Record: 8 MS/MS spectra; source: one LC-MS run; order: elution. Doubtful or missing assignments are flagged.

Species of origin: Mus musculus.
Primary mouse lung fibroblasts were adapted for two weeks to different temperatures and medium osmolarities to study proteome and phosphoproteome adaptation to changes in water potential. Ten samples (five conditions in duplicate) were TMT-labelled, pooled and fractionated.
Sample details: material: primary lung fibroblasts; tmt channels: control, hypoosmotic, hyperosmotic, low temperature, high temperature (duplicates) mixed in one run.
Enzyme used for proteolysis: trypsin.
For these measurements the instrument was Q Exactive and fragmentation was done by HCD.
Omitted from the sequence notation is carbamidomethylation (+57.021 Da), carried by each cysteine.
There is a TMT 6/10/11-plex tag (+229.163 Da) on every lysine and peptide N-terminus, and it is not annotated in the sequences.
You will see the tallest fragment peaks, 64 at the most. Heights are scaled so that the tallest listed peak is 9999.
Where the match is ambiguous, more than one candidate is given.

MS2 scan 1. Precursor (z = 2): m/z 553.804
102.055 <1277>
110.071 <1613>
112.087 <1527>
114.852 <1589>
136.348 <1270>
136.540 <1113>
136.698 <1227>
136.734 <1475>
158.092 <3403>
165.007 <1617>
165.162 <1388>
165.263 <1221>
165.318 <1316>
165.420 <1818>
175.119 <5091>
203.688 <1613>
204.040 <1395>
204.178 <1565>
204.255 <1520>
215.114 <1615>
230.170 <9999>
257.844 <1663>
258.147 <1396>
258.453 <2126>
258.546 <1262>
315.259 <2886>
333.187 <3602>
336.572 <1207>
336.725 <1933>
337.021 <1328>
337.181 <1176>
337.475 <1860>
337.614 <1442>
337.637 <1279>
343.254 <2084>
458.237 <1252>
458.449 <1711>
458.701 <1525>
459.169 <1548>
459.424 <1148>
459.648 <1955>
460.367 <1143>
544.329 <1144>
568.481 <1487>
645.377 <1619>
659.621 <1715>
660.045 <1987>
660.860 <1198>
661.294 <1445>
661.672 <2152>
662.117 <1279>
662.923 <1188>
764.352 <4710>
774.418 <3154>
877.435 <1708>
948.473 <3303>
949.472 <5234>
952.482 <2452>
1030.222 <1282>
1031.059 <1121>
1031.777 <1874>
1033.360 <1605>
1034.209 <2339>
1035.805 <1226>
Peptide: IGGSTETGR, probability 0.60
Observed mass: 1105.593 Da
Peak annotations: 102.055 immonium E | 112.087 immonium R-NH3 | 158.092 y1-NH3 | 175.119 y1 | 215.114 y2-NH3 | 230.170 whole tag | 315.259 a1 | 333.187 y3 | 343.254 b1 | 544.329 b4 | 645.377 b5 | 764.352 y8 | 774.418 b6

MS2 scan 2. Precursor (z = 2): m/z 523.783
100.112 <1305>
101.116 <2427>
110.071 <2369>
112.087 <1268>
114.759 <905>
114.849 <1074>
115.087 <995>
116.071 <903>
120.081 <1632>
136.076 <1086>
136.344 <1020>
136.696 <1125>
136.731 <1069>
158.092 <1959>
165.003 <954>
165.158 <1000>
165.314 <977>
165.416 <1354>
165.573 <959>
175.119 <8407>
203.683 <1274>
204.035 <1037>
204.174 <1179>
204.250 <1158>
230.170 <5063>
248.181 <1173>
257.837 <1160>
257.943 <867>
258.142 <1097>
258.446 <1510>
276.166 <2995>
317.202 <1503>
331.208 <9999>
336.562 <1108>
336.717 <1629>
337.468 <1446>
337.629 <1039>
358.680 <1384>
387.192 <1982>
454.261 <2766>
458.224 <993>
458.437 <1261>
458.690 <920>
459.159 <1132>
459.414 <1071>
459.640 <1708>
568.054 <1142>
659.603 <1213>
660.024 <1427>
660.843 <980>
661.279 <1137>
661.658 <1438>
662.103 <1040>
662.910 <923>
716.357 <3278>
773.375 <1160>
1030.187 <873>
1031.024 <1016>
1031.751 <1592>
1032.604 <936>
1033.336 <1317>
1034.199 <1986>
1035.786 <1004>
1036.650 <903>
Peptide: SHFDGVR, probability 0.30
Observed mass: 1045.551 Da
Peak annotations: 110.071 immonium H | 112.087 immonium R-NH3 | 120.081 immonium F | 158.092 y1-NH3 | 175.119 y1 | 230.170 whole tag | 317.202 b1 | 331.208 y3 | 358.680 b4++ | 387.192 b5++ | 454.261 b2 | 716.357 b4 | 773.375 b5

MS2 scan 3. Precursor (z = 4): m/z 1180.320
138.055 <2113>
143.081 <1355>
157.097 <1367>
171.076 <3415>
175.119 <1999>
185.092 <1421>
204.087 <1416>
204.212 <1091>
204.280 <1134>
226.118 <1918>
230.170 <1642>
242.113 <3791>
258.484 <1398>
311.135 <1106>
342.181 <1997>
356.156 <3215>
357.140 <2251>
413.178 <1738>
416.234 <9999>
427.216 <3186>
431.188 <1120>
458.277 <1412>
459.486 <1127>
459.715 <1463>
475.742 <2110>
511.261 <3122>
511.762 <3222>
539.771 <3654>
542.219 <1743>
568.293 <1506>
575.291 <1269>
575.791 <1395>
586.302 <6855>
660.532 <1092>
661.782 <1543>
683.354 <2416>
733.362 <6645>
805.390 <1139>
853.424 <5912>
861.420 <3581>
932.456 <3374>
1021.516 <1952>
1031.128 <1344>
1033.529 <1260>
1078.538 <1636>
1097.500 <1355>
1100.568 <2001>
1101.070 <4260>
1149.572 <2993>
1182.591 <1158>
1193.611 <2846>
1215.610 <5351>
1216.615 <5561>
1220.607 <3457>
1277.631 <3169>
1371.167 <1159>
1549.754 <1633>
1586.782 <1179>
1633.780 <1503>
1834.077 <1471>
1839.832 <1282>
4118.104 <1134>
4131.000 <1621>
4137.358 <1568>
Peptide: no peptide assigned
Observed mass: 4717.251 Da

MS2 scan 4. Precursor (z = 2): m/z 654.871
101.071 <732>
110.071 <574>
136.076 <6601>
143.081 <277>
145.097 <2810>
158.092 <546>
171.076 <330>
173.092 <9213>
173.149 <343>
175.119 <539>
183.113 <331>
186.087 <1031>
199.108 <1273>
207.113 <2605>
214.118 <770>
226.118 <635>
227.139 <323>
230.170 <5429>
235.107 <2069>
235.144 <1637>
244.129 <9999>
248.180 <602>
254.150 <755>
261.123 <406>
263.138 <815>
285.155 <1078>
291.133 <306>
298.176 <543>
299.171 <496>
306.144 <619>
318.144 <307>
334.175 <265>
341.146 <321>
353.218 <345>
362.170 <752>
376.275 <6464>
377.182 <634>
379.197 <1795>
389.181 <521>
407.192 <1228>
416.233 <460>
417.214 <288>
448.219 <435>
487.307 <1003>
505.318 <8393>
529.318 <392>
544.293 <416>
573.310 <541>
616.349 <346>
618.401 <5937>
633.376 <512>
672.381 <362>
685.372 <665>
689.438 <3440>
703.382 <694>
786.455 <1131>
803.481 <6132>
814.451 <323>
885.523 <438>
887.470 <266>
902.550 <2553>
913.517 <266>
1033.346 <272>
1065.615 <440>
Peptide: none found
Observed mass: 1307.727 Da

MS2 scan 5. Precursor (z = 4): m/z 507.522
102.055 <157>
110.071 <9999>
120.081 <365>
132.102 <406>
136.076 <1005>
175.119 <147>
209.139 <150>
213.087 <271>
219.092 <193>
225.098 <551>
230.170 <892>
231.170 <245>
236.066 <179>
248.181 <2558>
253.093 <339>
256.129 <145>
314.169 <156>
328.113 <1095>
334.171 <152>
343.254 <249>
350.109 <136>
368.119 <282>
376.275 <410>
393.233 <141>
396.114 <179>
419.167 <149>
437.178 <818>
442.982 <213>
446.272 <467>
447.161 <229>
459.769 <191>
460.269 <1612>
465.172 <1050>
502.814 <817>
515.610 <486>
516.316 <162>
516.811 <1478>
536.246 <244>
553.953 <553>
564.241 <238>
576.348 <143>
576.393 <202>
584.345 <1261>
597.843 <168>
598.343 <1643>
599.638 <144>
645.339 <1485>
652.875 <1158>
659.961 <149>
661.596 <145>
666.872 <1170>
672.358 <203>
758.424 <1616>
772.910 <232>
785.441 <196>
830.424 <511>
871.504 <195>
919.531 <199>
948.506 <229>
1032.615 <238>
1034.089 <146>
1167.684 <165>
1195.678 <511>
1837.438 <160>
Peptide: none found
Observed mass: 2026.059 Da

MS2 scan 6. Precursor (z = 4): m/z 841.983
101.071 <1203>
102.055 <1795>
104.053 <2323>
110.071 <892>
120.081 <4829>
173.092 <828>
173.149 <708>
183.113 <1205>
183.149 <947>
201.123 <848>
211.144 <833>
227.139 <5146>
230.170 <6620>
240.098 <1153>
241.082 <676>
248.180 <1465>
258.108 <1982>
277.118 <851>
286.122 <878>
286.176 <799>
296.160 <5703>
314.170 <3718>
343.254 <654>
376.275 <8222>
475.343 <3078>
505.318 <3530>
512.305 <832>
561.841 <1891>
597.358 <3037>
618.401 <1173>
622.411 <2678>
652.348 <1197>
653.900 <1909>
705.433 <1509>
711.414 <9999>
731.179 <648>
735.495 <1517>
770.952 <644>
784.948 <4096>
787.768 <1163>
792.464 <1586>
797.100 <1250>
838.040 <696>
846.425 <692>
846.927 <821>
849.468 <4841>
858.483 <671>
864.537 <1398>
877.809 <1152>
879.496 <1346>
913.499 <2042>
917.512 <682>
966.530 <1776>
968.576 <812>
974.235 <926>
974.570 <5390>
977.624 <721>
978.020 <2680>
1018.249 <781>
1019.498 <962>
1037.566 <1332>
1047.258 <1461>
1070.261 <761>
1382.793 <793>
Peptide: no peptide assigned
Observed mass: 3363.903 Da

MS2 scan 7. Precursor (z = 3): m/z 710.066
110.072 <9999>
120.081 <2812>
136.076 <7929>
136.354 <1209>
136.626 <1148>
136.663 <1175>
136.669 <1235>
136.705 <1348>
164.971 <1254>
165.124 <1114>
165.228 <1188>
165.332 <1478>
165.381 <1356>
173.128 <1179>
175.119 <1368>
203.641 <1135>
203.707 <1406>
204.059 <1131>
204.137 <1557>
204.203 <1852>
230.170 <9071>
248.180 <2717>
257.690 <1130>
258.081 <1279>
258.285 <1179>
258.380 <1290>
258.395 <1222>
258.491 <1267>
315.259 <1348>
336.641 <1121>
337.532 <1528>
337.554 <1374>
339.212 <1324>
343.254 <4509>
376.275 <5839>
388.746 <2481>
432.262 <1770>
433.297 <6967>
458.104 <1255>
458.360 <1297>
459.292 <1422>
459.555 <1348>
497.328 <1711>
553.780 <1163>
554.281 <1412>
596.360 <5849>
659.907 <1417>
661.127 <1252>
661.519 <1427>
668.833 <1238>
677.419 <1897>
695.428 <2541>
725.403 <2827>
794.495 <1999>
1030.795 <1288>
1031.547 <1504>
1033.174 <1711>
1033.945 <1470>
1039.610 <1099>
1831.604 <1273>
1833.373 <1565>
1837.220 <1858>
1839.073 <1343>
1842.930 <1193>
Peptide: none found
Observed mass: 2127.176 Da

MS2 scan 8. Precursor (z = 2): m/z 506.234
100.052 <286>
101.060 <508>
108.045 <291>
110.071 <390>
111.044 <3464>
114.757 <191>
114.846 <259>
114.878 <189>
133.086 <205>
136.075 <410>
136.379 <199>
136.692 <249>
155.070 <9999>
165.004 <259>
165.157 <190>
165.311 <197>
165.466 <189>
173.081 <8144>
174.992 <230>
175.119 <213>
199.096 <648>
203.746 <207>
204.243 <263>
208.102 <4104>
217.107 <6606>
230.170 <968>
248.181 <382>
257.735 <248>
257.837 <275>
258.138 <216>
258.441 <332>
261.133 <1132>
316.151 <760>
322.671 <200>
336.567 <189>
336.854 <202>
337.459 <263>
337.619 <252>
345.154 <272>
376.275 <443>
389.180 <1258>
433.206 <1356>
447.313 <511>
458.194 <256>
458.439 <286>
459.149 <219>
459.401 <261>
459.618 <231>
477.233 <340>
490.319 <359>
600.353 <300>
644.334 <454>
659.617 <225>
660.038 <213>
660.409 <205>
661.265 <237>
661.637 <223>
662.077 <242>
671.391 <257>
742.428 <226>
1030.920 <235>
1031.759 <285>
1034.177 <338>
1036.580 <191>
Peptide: no confident match
Observed mass: 1010.453 Da